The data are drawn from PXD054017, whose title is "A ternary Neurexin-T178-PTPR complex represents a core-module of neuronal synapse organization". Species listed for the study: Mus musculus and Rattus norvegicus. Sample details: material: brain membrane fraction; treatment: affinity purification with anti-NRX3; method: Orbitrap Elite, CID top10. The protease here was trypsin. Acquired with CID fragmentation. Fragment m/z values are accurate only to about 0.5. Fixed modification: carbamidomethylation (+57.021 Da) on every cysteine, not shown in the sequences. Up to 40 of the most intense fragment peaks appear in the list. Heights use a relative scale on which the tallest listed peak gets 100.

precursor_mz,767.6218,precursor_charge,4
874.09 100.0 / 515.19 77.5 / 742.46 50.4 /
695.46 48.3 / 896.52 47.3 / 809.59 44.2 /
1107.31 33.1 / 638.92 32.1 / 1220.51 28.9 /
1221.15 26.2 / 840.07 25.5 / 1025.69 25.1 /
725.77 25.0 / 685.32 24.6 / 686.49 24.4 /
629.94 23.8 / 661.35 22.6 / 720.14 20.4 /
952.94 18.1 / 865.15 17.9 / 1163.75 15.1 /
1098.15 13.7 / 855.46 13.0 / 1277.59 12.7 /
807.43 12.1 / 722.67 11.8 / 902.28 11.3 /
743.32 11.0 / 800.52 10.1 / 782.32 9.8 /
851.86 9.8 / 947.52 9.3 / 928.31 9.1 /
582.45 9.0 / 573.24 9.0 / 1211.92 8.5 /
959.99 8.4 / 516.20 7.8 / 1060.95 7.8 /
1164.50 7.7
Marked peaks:
515.19: y4
685.32: y6 +GL
742.46: y7 +G
855.46: y8 +L
661.35: y12++
782.32: y14++ +LE
840.07: y15++ +D
896.52: y16++ +L
952.94: y17++ +I
1060.95: y19++ +SE
947.52: b9
582.45: b11++ +SE
638.92: b12++ +I
695.46: b13++ +L
809.59: b15++ +DL
874.09: b16++ +E
902.28: b17++ +G
959.99: b18++ +D
1025.69: b19++ +M
1107.31: b20++ +Y
1163.75: b21++ +L
1220.51: b23++ +GG
1277.59: b24++ +L
865.15: b16-H2O++
1098.15: b20-H2O++
800.52: b15-H2O++ or b8-H2O
516.20: y4 isotope
743.32: y7 isotope
Sequence: RTPFTASGESEILDLEGDMYLGGLPENR (secure, 99%)
Chemical formula: C132H207N35O47S; Precursor error: -0.8 ppm; Intensity explained: 80%; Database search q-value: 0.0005; Neutral mass: 3066.458 Da